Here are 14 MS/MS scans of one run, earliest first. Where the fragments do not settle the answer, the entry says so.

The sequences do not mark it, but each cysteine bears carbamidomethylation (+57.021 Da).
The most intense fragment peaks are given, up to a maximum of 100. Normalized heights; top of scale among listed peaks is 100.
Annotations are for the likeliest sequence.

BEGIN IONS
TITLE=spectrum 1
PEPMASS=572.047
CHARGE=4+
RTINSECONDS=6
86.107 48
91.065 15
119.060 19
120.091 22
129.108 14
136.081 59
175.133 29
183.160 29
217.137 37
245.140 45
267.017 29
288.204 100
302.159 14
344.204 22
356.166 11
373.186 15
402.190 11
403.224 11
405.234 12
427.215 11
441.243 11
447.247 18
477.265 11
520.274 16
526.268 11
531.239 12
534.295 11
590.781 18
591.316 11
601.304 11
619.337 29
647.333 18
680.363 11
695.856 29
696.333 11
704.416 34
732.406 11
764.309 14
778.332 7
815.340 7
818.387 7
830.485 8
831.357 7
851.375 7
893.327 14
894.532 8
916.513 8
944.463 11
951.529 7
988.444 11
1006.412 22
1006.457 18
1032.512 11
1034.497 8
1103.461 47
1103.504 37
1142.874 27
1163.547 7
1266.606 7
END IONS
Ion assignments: 288.204 -> y2+ +LR, 403.224 -> y3+ +D, 526.268 -> y8++, 590.781 -> y9++ +E, 647.333 -> y10++ +I, 695.856 -> y11++ +P, 344.204 -> b3+ +PFV, 619.337 -> b6+ +FAG, 732.406 -> b7+ +L, 1034.497 -> y8-NH3+, 1163.547 -> y9-NH3+, 601.304 -> b6-H2O+, 217.137 -> a2+, 704.416 -> a7+, 373.186 -> internal-TDR
Putative peptide: PFVFAGLYPIETDRFEDLR
Probability: 90%
Formula: C108H157N25O30; Measured neutral mass: 2284.159 Da

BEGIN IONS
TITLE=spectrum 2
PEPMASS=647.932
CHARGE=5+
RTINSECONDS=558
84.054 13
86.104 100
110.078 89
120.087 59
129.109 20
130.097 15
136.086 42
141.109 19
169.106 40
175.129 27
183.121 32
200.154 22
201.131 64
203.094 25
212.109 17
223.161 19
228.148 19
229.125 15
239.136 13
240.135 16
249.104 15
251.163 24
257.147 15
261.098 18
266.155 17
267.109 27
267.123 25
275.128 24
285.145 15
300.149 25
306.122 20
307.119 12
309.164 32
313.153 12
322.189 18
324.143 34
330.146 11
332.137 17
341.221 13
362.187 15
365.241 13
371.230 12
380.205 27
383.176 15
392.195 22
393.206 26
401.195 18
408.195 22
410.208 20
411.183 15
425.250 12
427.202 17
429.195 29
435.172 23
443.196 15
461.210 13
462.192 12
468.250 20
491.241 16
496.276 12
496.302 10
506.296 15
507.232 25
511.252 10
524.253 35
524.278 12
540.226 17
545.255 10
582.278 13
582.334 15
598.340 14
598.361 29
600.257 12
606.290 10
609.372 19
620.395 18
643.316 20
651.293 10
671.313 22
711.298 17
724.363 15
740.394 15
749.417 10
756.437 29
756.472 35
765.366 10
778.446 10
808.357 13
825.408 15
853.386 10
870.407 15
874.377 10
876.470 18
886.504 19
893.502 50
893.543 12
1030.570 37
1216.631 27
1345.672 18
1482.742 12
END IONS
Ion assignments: 425.250 -> y3+ +HLR, 496.302 -> y4+ +A, 609.372 -> y5+ +L, 756.437 -> y6+ +F, 893.502 -> y7+ +H, 1030.570 -> y8+ +H, 1216.631 -> y9+ +W, 1345.672 -> y10+ +E, 1482.742 -> y11+ +H, 240.135 -> y4-NH3++, 876.470 -> y7-NH3+
Putative peptide: DLPPNTNFAGAIPAMEIHEWHHFLAHLR as its M+1 isotope
Probability: 75%
Other contenders: DLPPNTN(+0.98)FAGAIPAMEIHEWHHFLAHLR [5%]; DLPPN(+0.98)TNFAGAIPAMEIHEWHHFLAHLR [5%]
Measured neutral mass: 3234.624 Da (M+1 peak)

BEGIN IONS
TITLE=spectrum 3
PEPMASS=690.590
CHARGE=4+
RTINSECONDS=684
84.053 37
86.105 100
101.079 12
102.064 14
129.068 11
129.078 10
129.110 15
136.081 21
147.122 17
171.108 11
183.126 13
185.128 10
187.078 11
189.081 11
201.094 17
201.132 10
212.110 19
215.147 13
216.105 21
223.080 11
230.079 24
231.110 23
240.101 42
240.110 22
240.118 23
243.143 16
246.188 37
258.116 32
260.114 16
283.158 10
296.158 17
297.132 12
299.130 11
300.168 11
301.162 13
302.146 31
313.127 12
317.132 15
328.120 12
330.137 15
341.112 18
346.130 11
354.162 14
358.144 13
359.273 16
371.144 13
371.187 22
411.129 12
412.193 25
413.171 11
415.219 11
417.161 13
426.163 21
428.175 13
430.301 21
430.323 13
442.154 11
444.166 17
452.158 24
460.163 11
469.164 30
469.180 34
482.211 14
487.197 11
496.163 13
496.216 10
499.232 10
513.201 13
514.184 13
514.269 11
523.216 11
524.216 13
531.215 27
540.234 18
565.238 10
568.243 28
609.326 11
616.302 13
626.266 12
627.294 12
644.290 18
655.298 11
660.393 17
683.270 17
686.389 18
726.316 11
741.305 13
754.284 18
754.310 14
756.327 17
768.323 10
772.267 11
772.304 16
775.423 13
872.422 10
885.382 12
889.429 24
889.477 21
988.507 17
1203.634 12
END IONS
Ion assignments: 430.301 -> y4+, 660.393 -> y6+ +TE, 775.423 -> y7+ +D, 889.477 -> y8+ +N, 1203.634 -> y11+ +SQV, 772.304 -> b8+, 885.382 -> b9+ +L, 872.422 -> y8-NH3+, 240.101 -> b2-H2O+, 469.164 -> b5-H2O+, 568.243 -> b6-H2O+, 683.270 -> b7-H2O+, 754.310 -> b8-H2O+
Putative peptide: EQGGDVDALIEQMGLSQVNDTEAIVK
Probability: 90%
Formula: C115H191N31O45S; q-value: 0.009; Measured neutral mass: 2758.331 Da

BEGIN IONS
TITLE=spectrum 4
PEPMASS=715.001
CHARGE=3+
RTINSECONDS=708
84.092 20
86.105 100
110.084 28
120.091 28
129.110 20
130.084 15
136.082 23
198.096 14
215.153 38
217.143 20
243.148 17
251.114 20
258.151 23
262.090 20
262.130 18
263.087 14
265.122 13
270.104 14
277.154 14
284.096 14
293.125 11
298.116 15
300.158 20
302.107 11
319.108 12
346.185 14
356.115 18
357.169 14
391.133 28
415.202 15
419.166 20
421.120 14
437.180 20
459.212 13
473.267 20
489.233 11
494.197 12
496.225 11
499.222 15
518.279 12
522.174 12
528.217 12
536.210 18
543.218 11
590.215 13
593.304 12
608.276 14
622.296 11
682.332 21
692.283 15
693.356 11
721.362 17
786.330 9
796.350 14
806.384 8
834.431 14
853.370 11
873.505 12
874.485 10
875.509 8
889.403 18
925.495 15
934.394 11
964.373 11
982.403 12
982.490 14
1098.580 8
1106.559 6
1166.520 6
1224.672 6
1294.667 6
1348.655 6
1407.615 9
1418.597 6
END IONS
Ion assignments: 518.279 -> y4+, 262.090 -> b2+ +TC, 391.133 -> b3+ +E, 522.174 -> b4+ +M, 692.283 -> b6+ +LG, 934.394 -> b8+ +IE, 258.151 -> y2-H2O+
Putative peptide: TCEMLGIELLEGDYELEK as its M+1 isotope
Probability: 60%
Measured neutral mass: 2141.981 Da (M+1 peak)

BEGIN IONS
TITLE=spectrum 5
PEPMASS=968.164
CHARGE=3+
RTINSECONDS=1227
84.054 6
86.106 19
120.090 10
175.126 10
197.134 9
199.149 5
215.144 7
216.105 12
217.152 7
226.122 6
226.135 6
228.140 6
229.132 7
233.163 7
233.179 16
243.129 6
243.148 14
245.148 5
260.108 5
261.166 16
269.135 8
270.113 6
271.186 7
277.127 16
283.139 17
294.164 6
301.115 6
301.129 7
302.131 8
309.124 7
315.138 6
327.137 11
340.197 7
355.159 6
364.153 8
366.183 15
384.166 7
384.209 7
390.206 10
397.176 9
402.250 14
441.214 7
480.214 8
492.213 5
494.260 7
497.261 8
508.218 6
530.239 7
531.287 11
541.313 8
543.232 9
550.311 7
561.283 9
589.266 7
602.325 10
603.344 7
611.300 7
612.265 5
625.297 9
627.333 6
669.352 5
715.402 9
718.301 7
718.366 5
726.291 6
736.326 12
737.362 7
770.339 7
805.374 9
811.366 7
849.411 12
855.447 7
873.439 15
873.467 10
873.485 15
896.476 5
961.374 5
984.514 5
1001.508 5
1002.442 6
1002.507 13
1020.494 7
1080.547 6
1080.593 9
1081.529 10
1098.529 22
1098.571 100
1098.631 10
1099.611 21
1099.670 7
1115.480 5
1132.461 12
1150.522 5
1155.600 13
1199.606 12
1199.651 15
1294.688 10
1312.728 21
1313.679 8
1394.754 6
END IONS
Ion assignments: 402.250 -> y3+ +NLR, 531.287 -> y4+ +E, 602.325 -> y5+ +A, 715.402 -> y6+ +L, 873.485 -> y8+ +GT, 1098.571 -> y10+ +PQ, 1199.651 -> y11+ +T, 1312.728 -> y12+ +L, 390.206 -> b3+ +IFE, 736.326 -> b6+ +SQM, 849.411 -> b7+ +L, 1150.522 -> b10+ +N(+0.98)GE, 984.514 -> y9-NH3+, 1080.593 -> y10-H2O+, 1294.688 -> y12-H2O+, 1394.754 -> y13-NH3+, 243.148 -> b2-H2O+, 233.163 -> a2+, 283.139 -> internal-PQG, 364.153 -> internal-FES, 492.213 -> internal-FESQ
Putative peptide: IFESQMLN(+0.98)GEIEVVLTPQGTLAENLR
Probability: 70%
Other contenders: IFESQMLNGEIEVVLTPQGTLAENLR as its M+1 isotope [10%]
Measured neutral mass: 2901.470 Da

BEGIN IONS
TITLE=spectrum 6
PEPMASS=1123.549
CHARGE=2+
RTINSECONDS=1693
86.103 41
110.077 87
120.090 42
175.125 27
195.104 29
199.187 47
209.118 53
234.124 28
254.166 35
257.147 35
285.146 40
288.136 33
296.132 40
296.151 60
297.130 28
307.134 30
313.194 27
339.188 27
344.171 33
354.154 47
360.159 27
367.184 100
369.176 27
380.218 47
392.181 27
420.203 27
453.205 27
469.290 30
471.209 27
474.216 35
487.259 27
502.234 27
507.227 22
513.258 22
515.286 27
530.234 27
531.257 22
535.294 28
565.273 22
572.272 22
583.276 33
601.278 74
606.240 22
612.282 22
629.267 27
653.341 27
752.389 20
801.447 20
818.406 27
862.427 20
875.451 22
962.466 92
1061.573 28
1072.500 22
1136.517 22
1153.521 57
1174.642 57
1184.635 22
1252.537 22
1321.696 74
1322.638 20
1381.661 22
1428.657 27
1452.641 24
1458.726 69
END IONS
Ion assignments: 875.451 -> y7+, 962.466 -> y8+ +S, 1061.573 -> y9+ +V, 1174.642 -> y10+ +L, 1321.696 -> y11+ +F, 296.132 -> b3+ +TGH, 530.234 -> b5+ +AY, 601.278 -> b6+ +A, 344.171 -> y2-NH3+
Putative peptide: TGHAYAWHFLVSGWSALWR as its M+1 isotope
Probability: 80%
Measured neutral mass: 2245.083 Da (M+1 peak)

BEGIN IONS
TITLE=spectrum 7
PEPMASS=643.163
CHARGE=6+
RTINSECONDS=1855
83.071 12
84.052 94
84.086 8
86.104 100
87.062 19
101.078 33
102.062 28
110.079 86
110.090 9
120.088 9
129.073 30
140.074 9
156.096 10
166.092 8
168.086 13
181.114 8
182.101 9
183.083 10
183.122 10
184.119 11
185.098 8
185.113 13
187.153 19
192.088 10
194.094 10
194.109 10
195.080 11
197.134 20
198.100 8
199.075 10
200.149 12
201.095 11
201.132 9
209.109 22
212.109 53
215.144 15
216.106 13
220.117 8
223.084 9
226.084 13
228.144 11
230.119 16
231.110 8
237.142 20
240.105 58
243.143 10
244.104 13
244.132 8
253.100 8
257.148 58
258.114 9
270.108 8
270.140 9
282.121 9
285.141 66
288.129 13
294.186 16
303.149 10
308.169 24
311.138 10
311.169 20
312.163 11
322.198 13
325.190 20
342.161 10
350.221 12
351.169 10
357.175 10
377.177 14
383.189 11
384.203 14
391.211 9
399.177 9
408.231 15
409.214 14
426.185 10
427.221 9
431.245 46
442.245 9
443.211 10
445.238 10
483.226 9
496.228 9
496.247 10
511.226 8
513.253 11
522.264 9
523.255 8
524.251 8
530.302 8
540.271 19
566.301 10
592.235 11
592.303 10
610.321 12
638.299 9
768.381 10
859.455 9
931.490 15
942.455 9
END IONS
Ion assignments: 294.186 -> y2+ +FK, 431.245 -> y3+ +H, 530.302 -> y4+ +V, 322.198 -> y5++ +L, 859.455 -> y7+ +DT, 257.148 -> y4-NH3++, 427.221 -> b4-H2O+, 768.381 -> b7-H2O+
Putative peptide: ETITNLNNSIAHFGTQEQQIQQAENIADTLVHFK as its M+1 isotope
Probability: 30%
Other contenders: ETITNLNN(+0.98)SIAHFGTQEQQIQQAENIADTLVHFK [5%]
Measured neutral mass: 3852.934 Da (M+1 peak)

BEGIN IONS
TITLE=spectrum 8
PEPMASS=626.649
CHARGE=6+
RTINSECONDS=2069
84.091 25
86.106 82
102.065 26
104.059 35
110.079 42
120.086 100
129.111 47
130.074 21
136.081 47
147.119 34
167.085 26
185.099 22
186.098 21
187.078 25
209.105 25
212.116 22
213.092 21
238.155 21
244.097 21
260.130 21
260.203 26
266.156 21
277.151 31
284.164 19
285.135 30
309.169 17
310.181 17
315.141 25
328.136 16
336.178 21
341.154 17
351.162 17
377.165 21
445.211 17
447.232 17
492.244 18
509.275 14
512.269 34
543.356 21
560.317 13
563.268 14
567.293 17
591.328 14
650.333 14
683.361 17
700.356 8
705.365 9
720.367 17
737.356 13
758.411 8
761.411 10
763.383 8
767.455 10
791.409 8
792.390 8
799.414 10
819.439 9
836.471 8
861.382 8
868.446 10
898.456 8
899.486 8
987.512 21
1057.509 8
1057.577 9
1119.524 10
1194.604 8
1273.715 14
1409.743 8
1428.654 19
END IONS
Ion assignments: none
Putative peptide: no reliable match
Measured neutral mass: 3753.850 Da

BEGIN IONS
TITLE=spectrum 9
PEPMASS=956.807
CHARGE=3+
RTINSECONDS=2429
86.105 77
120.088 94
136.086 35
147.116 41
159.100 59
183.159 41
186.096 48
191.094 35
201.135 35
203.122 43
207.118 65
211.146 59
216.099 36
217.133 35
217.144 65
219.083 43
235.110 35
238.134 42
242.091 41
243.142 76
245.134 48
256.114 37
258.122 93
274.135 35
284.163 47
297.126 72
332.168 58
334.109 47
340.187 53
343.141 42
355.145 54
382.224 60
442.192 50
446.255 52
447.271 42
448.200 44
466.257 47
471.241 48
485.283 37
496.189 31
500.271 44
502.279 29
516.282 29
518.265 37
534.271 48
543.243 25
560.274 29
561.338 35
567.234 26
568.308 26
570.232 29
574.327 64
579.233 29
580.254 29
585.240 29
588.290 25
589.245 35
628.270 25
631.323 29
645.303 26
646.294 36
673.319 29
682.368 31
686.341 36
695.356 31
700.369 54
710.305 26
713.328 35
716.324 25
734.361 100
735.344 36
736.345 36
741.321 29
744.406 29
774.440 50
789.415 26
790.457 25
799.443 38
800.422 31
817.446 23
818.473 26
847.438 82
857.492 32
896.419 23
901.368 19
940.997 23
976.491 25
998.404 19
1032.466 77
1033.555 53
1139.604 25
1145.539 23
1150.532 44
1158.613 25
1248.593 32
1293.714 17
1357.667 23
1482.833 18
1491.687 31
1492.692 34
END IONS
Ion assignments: 446.255 -> y4+, 574.327 -> y6+ +GA, 734.361 -> y7+ +C, 847.438 -> y8+ +I, 976.491 -> y9+ +Q(+0.98), 1248.593 -> y12+ +SQG, 1492.692 -> y14+ +PF, 211.146 -> b2+ +LP, 817.446 -> b8+, 500.271 -> y5-NH3+, 466.257 -> b5-H2O+, 700.369 -> b7-H2O+, 799.443 -> b8-H2O+
Putative peptide: LPSVSFSVISMDLPFSQGQ(+0.98)ICGAEGIK
Probability: 65%
Other contenders: LPSVSFSVISMDLPFSQ(+0.98)GQICGAEGIK [20%]
Measured neutral mass: 2867.399 Da

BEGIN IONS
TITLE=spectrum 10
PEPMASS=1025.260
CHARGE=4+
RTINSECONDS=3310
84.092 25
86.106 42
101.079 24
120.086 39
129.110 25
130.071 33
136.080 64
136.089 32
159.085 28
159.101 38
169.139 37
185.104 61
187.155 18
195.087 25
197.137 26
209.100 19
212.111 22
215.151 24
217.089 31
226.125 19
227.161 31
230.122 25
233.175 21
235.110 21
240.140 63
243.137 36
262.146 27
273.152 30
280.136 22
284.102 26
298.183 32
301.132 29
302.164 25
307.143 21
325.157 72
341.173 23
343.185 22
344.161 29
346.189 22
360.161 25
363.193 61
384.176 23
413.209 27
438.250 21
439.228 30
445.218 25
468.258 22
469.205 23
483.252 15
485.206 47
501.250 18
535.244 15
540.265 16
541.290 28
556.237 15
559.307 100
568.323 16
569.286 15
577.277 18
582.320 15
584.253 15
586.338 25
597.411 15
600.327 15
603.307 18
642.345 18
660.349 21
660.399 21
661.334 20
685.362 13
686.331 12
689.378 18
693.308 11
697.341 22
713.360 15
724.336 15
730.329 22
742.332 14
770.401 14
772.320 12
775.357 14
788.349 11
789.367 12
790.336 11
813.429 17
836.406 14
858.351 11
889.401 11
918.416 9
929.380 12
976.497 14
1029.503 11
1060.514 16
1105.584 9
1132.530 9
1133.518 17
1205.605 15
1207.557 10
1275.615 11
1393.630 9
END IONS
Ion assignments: none
Putative peptide: no confident match
Measured neutral mass: 4097.011 Da

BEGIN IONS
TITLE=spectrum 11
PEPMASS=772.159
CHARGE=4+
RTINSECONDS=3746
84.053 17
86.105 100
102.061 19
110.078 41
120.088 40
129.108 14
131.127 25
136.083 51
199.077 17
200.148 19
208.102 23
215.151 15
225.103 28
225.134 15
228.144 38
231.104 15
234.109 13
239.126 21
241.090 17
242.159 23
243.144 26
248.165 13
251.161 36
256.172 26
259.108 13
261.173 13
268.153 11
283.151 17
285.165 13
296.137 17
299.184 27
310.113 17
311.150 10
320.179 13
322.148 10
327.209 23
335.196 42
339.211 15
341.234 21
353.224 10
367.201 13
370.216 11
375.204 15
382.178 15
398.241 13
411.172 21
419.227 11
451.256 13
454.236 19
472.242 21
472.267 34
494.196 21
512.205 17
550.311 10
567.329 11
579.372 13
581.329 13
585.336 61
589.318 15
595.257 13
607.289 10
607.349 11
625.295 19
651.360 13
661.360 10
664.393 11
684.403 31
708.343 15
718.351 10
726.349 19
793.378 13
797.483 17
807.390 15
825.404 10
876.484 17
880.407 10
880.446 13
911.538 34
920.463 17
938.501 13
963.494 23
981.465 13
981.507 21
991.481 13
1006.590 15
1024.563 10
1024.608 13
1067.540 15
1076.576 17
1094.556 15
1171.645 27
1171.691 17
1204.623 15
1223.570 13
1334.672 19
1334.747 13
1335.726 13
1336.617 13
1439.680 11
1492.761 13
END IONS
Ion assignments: 248.165 -> y2+ +TK, 335.196 -> y3+ +S, 585.336 -> y5+ +LH, 684.403 -> y6+ +V, 797.483 -> y7+ +L, 911.538 -> y8+ +N, 1024.608 -> y9+ +L, 1171.691 -> y10+ +F, 1334.747 -> y11+ +Y, 398.241 -> b4+, 1335.726 -> b13+, 454.236 -> y4-H2O+, 567.329 -> y5-H2O+, 1006.590 -> y9-H2O+, 1204.623 -> b12-H2O+
Putative peptide: IQGVVITHGTDTLEESAYFLNLVLHSTK
Probability: 90%
Formula: C139H221N35O44; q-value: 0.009; Measured neutral mass: 3084.607 Da

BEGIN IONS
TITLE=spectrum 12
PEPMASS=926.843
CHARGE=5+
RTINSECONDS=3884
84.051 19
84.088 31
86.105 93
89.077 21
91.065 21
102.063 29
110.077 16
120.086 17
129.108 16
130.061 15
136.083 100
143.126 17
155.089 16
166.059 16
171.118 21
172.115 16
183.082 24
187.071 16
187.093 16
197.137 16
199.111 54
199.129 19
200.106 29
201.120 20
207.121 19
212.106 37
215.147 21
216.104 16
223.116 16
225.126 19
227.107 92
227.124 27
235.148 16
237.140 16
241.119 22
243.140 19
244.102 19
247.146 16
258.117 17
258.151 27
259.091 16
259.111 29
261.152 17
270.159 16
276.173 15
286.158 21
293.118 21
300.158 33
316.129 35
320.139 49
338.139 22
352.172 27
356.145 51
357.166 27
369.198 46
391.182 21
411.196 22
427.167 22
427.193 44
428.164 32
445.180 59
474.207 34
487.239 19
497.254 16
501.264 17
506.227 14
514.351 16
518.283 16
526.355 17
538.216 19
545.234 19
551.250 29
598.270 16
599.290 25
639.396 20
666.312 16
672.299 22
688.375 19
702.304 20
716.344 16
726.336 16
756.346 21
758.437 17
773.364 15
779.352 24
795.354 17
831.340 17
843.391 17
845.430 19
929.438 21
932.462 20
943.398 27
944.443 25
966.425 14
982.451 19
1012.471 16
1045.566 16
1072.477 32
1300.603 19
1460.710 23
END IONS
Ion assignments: 688.375 -> y6+, 1460.710 -> y12+, 943.398 -> b8+
Putative peptide: AQIGEWEEVVIAPEEAYGVYESSYLQEVPRDQFEGIELEK as its M+1 isotope
Probability: 40%
Other contenders: AQIGEWEEVVIAPEEAYGVYESSYLQ(+0.98)EVPRDQFEGIELEK [10%]
Measured neutral mass: 4629.179 Da (M+1 peak)

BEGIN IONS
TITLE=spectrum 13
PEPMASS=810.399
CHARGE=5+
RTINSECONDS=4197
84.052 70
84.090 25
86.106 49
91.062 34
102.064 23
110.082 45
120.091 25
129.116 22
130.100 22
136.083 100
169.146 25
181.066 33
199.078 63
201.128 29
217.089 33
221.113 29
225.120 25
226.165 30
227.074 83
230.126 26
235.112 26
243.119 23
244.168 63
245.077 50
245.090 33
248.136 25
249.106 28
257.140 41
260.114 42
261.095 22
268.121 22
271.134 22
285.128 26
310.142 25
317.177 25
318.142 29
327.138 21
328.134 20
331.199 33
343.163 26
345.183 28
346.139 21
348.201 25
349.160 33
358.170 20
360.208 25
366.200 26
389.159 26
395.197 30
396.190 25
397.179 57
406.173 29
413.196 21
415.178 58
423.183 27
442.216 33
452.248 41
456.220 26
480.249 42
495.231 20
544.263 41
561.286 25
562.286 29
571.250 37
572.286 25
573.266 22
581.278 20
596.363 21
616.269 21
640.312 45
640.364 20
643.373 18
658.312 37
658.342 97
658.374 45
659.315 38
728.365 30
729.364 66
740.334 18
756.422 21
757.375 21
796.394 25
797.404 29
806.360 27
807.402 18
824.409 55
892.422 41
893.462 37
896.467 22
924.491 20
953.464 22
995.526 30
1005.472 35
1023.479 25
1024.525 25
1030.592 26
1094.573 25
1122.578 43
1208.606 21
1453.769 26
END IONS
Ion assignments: 244.168 -> y2+ +PK, 331.199 -> y3+ +S, 561.286 -> y5+ +TE, 658.342 -> y6+ +P, 729.364 -> y7+ +A, 245.077 -> b2+ +ED, 544.263 -> y5-NH3+, 562.286 -> y5+ 13C
Putative peptide: EDIMTQNYALMQHFVLVAQGMRPPVGEVYAPTESPK as its M+1 isotope
Probability: 35%
Other contenders: EDIMTQN(+0.98)YALMQHFVLVAQGMRPPVGEVYAPTESPK [15%]
Measured neutral mass: 4046.959 Da (M+1 peak)

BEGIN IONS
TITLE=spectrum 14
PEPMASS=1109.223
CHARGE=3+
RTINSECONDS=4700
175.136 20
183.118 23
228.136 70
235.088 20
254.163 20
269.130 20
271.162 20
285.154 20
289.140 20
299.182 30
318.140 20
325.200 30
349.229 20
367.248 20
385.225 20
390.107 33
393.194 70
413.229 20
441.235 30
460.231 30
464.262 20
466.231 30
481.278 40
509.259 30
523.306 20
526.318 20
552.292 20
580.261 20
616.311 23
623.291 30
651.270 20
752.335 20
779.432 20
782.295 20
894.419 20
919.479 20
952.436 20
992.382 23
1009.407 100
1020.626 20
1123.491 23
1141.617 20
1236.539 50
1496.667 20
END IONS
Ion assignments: 393.194 -> y3+ +SMR, 782.295 -> y7+, 1009.407 -> y10+ +GGL, 1236.539 -> y12+ +NI, 228.136 -> b2+ +IN, 992.382 -> y10-NH3+, 285.154 -> internal-NIG, 390.107 -> internal-CGGD
Putative peptide: INAIGGLN(+0.98)ALKPDGAFYLFINIGGLCGGDSMR
Probability: 30%
Other contenders: INAIGGLNALKPDGAFYLFINIGGLCGGDSMR as its M+1 isotope [25%]
Measured neutral mass: 3324.647 Da

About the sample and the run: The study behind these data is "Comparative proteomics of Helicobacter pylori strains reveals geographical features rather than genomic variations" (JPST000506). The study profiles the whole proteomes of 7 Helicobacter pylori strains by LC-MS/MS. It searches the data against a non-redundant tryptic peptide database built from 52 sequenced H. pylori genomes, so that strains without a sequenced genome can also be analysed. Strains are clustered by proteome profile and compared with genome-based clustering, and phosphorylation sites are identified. The sample: organism: Helicobacter pylori. Digestion was done with trypsin.